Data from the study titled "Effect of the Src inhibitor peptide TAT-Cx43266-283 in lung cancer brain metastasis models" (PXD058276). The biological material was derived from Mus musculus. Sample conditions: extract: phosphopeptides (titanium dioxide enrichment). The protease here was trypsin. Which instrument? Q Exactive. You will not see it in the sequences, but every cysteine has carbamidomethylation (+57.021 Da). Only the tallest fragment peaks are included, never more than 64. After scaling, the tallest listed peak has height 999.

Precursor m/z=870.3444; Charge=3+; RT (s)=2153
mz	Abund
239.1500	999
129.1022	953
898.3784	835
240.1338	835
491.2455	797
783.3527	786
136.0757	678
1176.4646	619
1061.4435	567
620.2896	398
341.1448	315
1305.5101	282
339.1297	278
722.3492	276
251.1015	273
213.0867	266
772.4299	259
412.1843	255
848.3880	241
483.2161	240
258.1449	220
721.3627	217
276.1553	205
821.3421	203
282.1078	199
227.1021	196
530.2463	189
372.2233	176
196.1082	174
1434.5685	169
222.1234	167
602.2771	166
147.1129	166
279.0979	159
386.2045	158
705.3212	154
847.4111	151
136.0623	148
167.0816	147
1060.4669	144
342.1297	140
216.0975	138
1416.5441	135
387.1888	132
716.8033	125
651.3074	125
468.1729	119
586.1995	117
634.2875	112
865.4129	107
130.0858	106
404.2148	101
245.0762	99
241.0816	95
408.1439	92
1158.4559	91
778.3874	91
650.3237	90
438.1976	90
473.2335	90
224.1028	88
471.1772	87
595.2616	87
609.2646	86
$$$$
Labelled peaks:
m/z 129.1022: y1-H2O
m/z 130.0858: y1-NH3
m/z 136.0757: immonium Y
m/z 147.1129: y1
m/z 213.0867: internal-PD
m/z 216.0975: internal-SQ
m/z 227.1021: internal-PE
m/z 239.1500: b2-H2O
m/z 240.1338: b2-NH3
m/z 245.0762: internal-DE
m/z 251.1015: internal-DY-CO
m/z 258.1449: y2-H2O
m/z 276.1553: y2
m/z 279.0979: internal-DY
m/z 341.1448: internal-PEN
m/z 342.1297: internal-PDE
m/z 386.2045: y3-H2O
m/z 387.1888: y3-NH3
m/z 404.2148: y3
m/z 408.1439: internal-EDY
m/z 412.1843: internal-PENA
m/z 473.2335: y4-H2O
m/z 491.2455: y4
m/z 586.1995: internal-PDEED
m/z 602.2771: y5-H2O
m/z 620.2896: y5
m/z 650.3237: b6-H2O
m/z 651.3074: b6-NH3
m/z 721.3627: b7-H2O
m/z 722.3492: b7-NH3
m/z 778.3874: b8-H2O
m/z 783.3527: y6
m/z 865.4129: b9-H3PO4
m/z 898.3784: y7
m/z 1061.4435: y8
m/z 1158.4559: b11-NH3
m/z 1176.4646: y9
m/z 1305.5101: y10
m/z 1416.5441: b13-NH3
m/z 1434.5685: y11
Possible sequences: {"QKPENAAGS(ph)PDEEDYDYESQEK": "confident"}
Modifications: phosphorylation on S9
Formula: C105H154N27O49P
Calculated monoisotopic mass: 2608.0126 Da
Matched intensity: 77%
Bond coverage: 11 of 21
Source protein: Microtubule-associated protein 1B (Map1b, P14873)
Location: 1869-1890
Taxon: Mus musculus
Residues whose order the peaks leave open: Q1-D11